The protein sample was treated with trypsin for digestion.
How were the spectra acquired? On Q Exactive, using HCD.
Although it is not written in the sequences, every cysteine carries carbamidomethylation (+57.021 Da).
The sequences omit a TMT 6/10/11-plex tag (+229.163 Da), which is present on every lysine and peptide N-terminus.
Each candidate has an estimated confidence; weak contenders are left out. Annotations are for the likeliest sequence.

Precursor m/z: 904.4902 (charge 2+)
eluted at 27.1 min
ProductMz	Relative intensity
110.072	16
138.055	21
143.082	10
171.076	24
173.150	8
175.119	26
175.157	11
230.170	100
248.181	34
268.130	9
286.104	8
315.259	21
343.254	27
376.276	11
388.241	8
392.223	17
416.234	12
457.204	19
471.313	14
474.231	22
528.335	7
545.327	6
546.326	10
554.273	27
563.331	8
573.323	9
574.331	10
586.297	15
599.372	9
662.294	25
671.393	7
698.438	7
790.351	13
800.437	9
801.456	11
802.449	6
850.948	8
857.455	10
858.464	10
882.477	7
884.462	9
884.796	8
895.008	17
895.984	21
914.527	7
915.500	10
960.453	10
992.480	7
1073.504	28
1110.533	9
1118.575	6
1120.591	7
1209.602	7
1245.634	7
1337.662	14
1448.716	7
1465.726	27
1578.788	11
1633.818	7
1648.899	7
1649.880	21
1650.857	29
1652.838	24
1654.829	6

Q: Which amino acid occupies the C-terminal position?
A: It is arginine (R).

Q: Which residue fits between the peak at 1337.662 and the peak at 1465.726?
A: gap=128.064; residue=glutamine (Q); residue mass=128.059

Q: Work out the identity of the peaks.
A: cleaved tag 230.170; y15 1465.726; b1 343.254; y1 175.119; p-17^2 895.984; a1 315.259; y14 1337.662; b2 471.313; b6 858.464; b7 915.500; b4 599.372; y11 1110.533; y5 563.331; y12 1209.602; b5 698.438; b11 1245.634; b3 528.335

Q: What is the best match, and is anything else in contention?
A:
* LQGAVCGVSSGPPPPR, secure, 99%